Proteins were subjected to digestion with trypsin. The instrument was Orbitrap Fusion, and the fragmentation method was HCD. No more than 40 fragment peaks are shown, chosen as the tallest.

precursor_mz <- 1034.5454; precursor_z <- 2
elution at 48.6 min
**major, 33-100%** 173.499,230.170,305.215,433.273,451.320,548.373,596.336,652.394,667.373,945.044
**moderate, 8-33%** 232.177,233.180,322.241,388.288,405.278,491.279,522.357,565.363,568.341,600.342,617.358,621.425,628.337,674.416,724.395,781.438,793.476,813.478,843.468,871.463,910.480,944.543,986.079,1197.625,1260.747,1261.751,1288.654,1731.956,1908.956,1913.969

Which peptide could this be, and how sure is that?
[TMTpro]-QYAGFSTVEESNK[TMTpro]
Estimated probability: 0.99
Other contenders: none

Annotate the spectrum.
tag ion	305.215
a1	405.278
b1	433.273
y1	451.320
y2	565.363
a2	568.341
b2	596.336
y3	652.394
b3	667.373
b4	724.395
y4	781.438
a5	843.468
b5	871.463
y5	910.480
y8	1197.625

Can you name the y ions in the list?
y1, y2, y3, y4, y5 and y8.

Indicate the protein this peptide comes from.
Methylmalonyl-CoA mutase, mitochondrial (Mmut, D3ZKG1), residues 192 to 204.

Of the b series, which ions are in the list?
b1, b2, b3, b4 and b5.

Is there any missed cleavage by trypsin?
There are none.